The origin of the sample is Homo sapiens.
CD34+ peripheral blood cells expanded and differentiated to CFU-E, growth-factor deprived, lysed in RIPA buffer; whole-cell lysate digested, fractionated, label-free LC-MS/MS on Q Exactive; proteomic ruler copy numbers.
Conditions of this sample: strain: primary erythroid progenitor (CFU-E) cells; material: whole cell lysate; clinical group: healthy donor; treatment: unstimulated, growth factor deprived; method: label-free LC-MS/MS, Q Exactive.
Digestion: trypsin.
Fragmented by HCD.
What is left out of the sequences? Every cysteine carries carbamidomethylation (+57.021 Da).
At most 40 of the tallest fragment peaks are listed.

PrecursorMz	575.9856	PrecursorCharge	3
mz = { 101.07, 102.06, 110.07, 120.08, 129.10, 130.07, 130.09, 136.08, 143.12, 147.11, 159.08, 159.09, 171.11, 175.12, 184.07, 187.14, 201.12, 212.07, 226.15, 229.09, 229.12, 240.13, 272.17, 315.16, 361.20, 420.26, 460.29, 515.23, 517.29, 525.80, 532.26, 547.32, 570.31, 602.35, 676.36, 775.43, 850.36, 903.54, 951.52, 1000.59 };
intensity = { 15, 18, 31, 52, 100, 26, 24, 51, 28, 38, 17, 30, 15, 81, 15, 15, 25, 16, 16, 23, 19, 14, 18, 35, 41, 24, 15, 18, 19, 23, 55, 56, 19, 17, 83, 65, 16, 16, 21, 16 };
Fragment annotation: 175.12 (y1+ +R); 460.29 (y4+ +SVV); 547.32 (y5+ +S); 676.36 (y6+ +E); 775.43 (y7+ +V); 229.09 (b2+ +NN); 532.26 (b4+ +FR); 315.16 (b5++ +P); 951.52 (b8+ +PPK); 525.80 (b9++ +V); 212.07 (b2-NH3+); 515.23 (b4-NH3+); 570.31 (parent-NH3+++); 201.12 (int. VE-CO); 226.15 (int. PK); 229.12 (int. VE); 420.26 (int. PPPK); 102.06 (E immonium); 120.08 (F immonium)
Rank 1: NNFRPPPKVESSVVR
Confidence in the match: almost certain
Molecular formula: C76H124N24O22
Matched intensity: 54%
Cleavages seen: 8 of 14
Protein: Dimethyladenosine transferase (DIMT1, Q9UNQ2)
Position in protein: 194-208
Residues whose order the peaks leave open: F3-R4, P6-K8, S12-V14